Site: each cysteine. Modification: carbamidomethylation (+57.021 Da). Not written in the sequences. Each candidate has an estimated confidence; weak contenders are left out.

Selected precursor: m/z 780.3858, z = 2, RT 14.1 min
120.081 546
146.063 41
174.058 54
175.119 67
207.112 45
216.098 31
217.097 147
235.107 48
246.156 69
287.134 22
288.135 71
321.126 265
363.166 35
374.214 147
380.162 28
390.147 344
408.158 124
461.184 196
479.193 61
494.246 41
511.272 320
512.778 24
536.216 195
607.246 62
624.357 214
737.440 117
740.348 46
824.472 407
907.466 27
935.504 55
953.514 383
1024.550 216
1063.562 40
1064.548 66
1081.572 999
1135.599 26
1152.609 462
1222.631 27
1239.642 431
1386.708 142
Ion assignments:
mz,ion
120.08,F immonium
146.06,a1
174.06,b1
175.12,y1
207.11,internal FS-28
216.10,internal SAG
217.10,internal FS-18
235.11,internal FS
246.16,y2
287.13,internal SAGA
321.13,b2
363.17,internal FSAG
374.21,y3
380.16,a3
390.15,b3-18
408.16,b3
461.18,b4-18
479.19,b4
494.25,y4-17
511.27,y4
512.78,y9^2
536.22,b5
624.36,y5
737.44,y6
824.47,y7
935.50,y8-18
953.51,y8
1024.55,y9
1063.56,y10-18
1064.55,y10-17
1081.57,y10
1152.61,y11
1239.64,y12
1386.71,y13
Candidates: {"(ac)-MFSAGAESLLHQAR": 0.99}
Chemical formula: C67H106N20O21S | Calculated mass: 1558.7562 Da | Bonds covered: 13 of 13 | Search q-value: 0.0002 | Precursor neutral mass: 1558.757 Da | Order not shown by the fragments: none

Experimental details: The digesting enzyme was trypsin. Spectrometer: Orbitrap Fusion Lumos.